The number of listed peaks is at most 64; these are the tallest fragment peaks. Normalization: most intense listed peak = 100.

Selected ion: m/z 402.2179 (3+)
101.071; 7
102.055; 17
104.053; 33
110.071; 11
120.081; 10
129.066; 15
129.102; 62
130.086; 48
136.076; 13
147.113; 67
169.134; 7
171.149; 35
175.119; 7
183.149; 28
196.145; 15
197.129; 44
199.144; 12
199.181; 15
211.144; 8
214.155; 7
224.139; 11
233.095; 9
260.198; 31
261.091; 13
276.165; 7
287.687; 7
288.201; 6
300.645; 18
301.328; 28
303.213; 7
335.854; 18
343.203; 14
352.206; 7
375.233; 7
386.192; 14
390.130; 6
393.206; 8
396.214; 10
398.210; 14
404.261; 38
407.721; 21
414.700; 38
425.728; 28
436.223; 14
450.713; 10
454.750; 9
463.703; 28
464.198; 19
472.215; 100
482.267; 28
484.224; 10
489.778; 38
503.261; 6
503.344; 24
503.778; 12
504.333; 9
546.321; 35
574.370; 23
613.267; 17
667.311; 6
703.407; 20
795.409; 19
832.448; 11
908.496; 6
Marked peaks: 101.071 is a1 | 102.055 is imm(E) | 104.053 is imm(M) | 129.102 is y1-18 | 130.086 is y1-17 | 147.113 is y1 | 214.155 is a2 | 224.139 is b2-18 | 287.687 is y5^2 | 303.213 is y2 | 343.203 is y6-18^2 | 352.206 is y6^2 | 390.130 is int(MEE) | 396.214 is precursor-18^3 | 404.261 is y3 | 407.721 is y7-18^2 | 484.224 is b4-18 | 574.370 is y5 | 613.267 is b5-18 | 703.407 is y6 | 832.448 is y7
Candidates:
- QIMEEAVTRK	99%
Modifications: none; Molecular formula: C50H89N15O17S; Theoretical neutral mass: 1203.6282 Da; Matched intensity: 35%; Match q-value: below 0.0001; Measured neutral mass: 1203.632 Da

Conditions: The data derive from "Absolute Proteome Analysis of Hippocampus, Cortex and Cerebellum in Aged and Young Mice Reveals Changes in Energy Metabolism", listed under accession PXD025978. The origin of the sample is Mus musculus. Sample details: strain: C57BL/10J; extract: SDS lysate, MED FASP LysC and trypsin digest. Cleaved with trypsin. Which instrument and fragmentation? Q Exactive HF and HCD.